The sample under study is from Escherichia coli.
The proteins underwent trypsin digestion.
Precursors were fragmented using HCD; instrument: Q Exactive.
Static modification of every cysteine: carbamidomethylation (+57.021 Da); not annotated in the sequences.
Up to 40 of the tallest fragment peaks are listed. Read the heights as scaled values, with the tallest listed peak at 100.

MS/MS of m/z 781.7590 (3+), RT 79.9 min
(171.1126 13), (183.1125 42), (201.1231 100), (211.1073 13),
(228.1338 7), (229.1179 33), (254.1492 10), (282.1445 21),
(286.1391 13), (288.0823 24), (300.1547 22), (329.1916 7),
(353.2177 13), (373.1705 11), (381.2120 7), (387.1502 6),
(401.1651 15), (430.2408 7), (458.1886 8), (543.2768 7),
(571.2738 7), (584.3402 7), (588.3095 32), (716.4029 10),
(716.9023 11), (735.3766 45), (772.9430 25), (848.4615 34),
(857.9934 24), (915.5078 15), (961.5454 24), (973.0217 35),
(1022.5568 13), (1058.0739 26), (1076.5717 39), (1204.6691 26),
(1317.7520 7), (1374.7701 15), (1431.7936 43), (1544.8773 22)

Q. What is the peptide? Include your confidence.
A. EVAVDDGILGGLKDILFGTTGPR (very strong, 99%)

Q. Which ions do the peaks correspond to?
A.
329.1916  y3
430.2408  y4
588.3095  y6
735.3766  y7
848.4615  y8
961.5454  y9
1076.5717  y10
1204.6691  y11
1317.7520  y12
1374.7701  y13
1431.7936  y14
716.4029  y14^2
1544.8773  y15
772.9430  y15^2
857.9934  y17^2
915.5078  y18^2
973.0217  y19^2
1022.5568  y20^2
1058.0739  y21^2
229.1179  b2
300.1547  b3
211.1073  b2-H2O
282.1445  b3-H2O
381.2120  b4-H2O
201.1231  a2
171.1126  VA internal
228.1338  LGG internal
286.1391  AVD internal
288.0823  DDG internal
387.1502  VDDG internal
401.1651  AVDD internal
716.9023  y14^2+i